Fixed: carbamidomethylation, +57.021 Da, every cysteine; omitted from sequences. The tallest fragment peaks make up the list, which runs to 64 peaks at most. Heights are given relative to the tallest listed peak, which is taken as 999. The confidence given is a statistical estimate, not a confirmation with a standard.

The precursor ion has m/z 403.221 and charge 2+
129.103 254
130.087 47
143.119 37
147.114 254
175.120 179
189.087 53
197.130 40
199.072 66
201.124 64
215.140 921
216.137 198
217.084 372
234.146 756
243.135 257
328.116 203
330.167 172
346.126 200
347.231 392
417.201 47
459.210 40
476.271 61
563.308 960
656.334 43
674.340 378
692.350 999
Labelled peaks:
y1	147.11
y2	234.15
y3	347.23
y4	476.27
y5	563.31
y6	692.35
b2	243.14
b3	330.17
b4	459.21
y1-H2O	129.10
y1-NH3	130.09
y2-H2O	216.14
y6-H2O	674.34
a2	215.14
int. ES-CO	189.09
int. ES-H2O	199.07
int. LS	201.12
int. ES	217.08
int. ESE-H2O	328.12
int. ESE	346.13
int. SELS	417.20
Best candidate: IESELSK
Match confidence: moderate, 70%
Next best: LESELSK (very weak, 25%)
The sequence fits with Ile and with Leu.
Observed mass: 804.427 Da

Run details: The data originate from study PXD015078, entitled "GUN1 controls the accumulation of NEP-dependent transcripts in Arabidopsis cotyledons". Material from Arabidopsis thaliana was analysed. The sample: strain: Col-0; genotype: wild type; material: seedlings (cotyledons); treatment: lincomycin; time: 6 days after sowing; extract: soluble protein fraction. The sample was digested using trypsin. Run on Q Exactive.